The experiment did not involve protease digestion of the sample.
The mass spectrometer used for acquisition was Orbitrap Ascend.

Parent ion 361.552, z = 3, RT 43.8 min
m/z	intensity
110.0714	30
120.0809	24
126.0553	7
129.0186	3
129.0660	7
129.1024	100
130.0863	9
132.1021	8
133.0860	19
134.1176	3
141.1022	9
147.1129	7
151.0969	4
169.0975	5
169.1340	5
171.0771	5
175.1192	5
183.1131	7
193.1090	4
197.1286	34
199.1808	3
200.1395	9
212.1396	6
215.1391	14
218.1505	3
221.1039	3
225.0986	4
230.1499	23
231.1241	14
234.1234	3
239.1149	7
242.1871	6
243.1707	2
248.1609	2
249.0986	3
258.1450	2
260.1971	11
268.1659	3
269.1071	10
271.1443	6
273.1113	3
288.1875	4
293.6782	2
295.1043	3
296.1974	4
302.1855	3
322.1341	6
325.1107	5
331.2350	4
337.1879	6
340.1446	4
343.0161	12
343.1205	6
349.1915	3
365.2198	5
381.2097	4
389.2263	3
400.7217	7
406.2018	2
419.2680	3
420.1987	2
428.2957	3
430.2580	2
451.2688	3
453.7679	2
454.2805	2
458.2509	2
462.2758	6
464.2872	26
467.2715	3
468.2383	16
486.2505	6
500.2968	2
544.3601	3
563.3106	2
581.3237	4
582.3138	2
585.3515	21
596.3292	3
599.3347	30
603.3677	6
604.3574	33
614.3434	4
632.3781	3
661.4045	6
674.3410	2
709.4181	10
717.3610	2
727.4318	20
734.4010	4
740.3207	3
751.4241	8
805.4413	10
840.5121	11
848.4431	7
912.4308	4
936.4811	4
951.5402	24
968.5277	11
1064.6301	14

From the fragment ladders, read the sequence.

The precursor is at m/z 361.552, its charge is 3+, and its neutral mass is 1081.634 Da.

y series (read from the C-terminus; start 19.018, water plus a proton):
y1 132.1021: +113.0843 = L/I
y2 260.1971: +128.0950 = K
y3 331.2350: +71.0379 = A
y4 462.2758: +131.0408 = M
y5 599.3347: +137.0589 = H
y6 727.4318: +128.0971 = K
y7 840.5121: +113.0803 = L/I
Taking the last y ion from MH+ leaves 242.13 = a gap that could be E + L/I, or K + N

What the steps support is <242.13>LKHMAKL; they leave the rest open. Any L could be I.

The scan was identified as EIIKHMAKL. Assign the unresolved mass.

242.13 = EI (calculated 242.127)
The peptide's calculated mass is 1081.632 Da.

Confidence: 99%
Matched peaks: imm. H at 110.07 | y1 at 132.10 | a2 at 215.14 | y2-H2O at 242.19 | y2-NH3 at 243.17 | y2 at 260.20 | b5-H2O++ at 302.19 | y3 at 331.24 | internal HMA at 340.14 | y4 at 462.28 | b8-H2O++ at 467.27 | internal KHMA at 468.24 | y5-NH3 at 582.31 | y5 at 599.33 | b5-H2O at 603.37 | y6 at 727.43 | b6-H2O at 734.40 | b7-H2O at 805.44 | y7 at 840.51 | b8 at 951.54